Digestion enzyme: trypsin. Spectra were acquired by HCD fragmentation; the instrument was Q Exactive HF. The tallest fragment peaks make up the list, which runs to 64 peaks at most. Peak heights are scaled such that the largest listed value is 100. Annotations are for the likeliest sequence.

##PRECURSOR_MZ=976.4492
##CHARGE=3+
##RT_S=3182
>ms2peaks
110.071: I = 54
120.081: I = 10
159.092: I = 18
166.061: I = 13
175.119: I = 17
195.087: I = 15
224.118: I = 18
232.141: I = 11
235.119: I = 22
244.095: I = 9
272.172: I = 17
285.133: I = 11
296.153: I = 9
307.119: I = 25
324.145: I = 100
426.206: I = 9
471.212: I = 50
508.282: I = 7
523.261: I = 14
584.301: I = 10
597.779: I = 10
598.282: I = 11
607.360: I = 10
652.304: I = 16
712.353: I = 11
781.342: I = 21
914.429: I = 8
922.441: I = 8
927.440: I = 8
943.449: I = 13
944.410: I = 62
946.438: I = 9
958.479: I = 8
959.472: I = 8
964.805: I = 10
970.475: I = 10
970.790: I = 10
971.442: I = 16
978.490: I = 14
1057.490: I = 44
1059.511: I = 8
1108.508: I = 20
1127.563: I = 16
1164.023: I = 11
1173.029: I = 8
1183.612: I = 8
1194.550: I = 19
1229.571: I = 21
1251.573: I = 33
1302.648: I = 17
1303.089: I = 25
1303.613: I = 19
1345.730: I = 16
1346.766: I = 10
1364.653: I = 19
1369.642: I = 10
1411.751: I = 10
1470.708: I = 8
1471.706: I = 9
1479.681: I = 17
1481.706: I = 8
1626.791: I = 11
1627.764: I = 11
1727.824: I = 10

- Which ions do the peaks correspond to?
  b2 324.145
y7 944.410
imm H 110.071
b3 471.212
y8 1057.490
y10 1251.573
y6 781.342
y19^2 1108.508
y9 1194.550
y11 1364.653
imm W 159.092
y12 1479.681
y1 175.119
y5 652.304
internal-GH 195.087
y4 523.261
y16^2 943.449
internal-HF 285.133
y20-NH3^2 1164.023
y9^2+i 598.282
b5 712.353
y2 232.141
y9^2 597.779
imm F 120.081
b4 584.301
a2 296.153
internal-QD 244.095
y23^3 914.429
b7 927.440

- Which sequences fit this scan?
  WHFLQSQDSATFDLGHLYEEYQGR
Posterior probability: 0.99